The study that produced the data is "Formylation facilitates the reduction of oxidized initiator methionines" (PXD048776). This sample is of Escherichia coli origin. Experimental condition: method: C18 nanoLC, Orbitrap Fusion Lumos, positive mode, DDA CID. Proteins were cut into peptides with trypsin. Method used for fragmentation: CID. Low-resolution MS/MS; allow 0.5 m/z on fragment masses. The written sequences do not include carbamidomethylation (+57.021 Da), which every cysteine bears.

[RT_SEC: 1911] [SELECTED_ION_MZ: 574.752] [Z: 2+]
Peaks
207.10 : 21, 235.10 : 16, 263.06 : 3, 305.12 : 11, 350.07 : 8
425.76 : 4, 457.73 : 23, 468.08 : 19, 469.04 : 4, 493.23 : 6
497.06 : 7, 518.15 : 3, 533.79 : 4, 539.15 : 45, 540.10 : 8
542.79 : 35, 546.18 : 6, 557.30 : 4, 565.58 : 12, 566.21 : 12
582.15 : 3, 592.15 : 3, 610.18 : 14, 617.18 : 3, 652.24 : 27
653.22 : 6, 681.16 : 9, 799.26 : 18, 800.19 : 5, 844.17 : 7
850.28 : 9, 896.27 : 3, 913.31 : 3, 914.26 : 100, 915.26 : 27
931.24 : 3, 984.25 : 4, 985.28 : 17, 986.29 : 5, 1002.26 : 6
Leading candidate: YADM(+15.99)LAM(+31.99)SAK [highly likely]
PTMs: oxidation on M4 and dioxidation on M7
Chemical formula: C47H77N11O18S2
Theoretical neutral mass: 1147.4889 Da
Matched intensity: 82%
Bond coverage: 9 of 9
Taxon: Escherichia coli
Neutral mass: 1147.489 Da
Order not shown by the fragments: none
Fragment ions:
* 305.12 = y3
* 468.08 = y4
* 539.15 = y5
* 652.24 = y6
* 799.26 = y7
* 914.26 = y8
* 457.73 = y8^2
* 985.28 = y9
* 493.23 = y9^2
* 235.10 = b2
* 350.07 = b3
* 497.06 = b4
* 610.18 = b5
* 681.16 = b6
* 844.17 = b7
* 931.24 = b8
* 1002.26 = b9
* 896.27 = y8-H2O
* 592.15 = b5-H2O
* 913.31 = b8-H2O
* 984.25 = b9-H2O
* 207.10 = a2
* 582.15 = a5
* 565.58 = precursor-H2O^2
* 540.10 = y5 isotope
* 800.19 = y7 isotope
* 915.26 = y8 isotope
* 986.29 = y9 isotope